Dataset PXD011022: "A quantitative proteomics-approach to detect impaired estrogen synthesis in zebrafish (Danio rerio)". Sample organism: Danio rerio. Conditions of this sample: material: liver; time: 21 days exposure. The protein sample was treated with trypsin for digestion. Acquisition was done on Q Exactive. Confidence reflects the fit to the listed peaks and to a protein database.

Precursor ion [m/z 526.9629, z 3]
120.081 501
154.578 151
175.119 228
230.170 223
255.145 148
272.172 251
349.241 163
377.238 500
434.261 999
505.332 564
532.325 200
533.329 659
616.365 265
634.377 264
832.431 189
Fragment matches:
y1 +R	175.119
y2 +P	272.172
y4 +FL	532.325
y7 +DGQ	832.431
b1 +[TMT6plex]-F	377.238
b2 +G	434.261
b3 +V	533.329
b4 +T	634.377
y2-NH3	255.145
b4-H2O	616.365
a1	349.241
a3	505.332
immonium F	120.081
tag ion	230.170
Proposed peptide: [TMT6plex]-FGVTIDGQFLPR
Estimated confidence: confident, 99%
Not ruled out: n/a
PTMs: a TMT 6/10/11-plex tag on the N-terminus
Chemical formula: C71[13C]4H116N17[15N]O19
Matched intensity: 97%
Cleavages seen: 8 of 11
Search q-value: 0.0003
Observed mass: 1577.867 Da
Stretches of unproven order: D6-Q8, F9-L10